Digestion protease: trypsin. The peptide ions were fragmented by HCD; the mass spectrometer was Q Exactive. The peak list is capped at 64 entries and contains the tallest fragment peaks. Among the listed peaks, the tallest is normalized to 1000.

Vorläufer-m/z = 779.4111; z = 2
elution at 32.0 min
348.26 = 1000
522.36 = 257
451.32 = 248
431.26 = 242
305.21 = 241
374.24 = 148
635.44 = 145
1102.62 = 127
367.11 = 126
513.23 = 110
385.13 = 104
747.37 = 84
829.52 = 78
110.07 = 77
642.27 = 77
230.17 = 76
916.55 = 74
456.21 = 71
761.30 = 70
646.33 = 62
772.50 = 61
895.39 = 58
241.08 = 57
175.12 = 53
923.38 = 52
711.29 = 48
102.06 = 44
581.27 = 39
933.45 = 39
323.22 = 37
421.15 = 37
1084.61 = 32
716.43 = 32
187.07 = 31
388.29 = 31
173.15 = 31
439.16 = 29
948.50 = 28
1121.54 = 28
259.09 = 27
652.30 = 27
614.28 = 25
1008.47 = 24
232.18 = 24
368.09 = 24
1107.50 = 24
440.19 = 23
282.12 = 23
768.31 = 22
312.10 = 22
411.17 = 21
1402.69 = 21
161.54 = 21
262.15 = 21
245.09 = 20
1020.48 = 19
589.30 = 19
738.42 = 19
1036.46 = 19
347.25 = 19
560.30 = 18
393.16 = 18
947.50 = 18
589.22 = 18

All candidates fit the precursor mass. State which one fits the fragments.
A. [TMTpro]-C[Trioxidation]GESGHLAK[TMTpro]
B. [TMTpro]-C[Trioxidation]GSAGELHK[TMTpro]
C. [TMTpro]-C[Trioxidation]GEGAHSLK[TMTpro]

Option: A; peptide: [TMTpro]-C[Trioxidation]GESGHLAK[TMTpro]. b and y ions matched: 13 for A, 5 for B and 7 for C.

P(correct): 90%
Marked peaks: 102.06 [immonium E], 110.07 [immonium H], 282.12 [SGH internal], 305.21 [intact tag], 451.32 [y1], 456.21 [b1], 513.23 [b2], 522.36 [y2], 614.28 [a3], 635.44 [y3], 642.27 [b3], 711.29 [b4-H2O], 768.31 [b5-H2O], 772.50 [y4], 829.52 [y5], 895.39 [a6], 916.55 [y6], 923.38 [b6], 1008.47 [a7], 1036.46 [b7], 1084.61 [y8-H2O], 1102.62 [y8], 1107.50 [b8]